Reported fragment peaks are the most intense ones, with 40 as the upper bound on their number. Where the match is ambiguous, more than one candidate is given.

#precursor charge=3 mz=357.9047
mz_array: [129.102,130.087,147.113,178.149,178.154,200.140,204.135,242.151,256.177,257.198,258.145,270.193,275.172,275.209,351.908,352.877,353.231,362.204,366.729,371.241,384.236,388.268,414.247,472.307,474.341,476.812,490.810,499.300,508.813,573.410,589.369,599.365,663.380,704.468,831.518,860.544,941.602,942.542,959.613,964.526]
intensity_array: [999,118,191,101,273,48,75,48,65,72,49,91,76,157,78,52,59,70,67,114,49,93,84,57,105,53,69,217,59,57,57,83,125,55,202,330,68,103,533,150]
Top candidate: RITQVAKKK, confident
Chemical formula: C47H90N16O12
Monoisotopic mass: 1070.6924 Da
Intensity explained: 41%
Bonds covered: 6 of 8
Measured neutral mass: 1070.692 Da
Residues whose order the peaks leave open: R1-I2, A6-K7
Fragment ions: 147.11 (y1); 275.21 (y2); 474.34 (y4); 573.41 (y5); 270.19 (b2); 371.24 (b3); 499.30 (b4); 129.10 (y1-18); 130.09 (y1-17); 257.20 (y2-18); 353.23 (b3-18)

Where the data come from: The biological material was derived from Homo sapiens. The sample: strain: ECN90 beta-cell line; material: pancreatic beta cells; treatment: interferon-alpha; fraction: even HPLC fractions pool. Was there a digestion step? No, the peptides were measured without protease treatment. Instrument used: Q Exactive HF.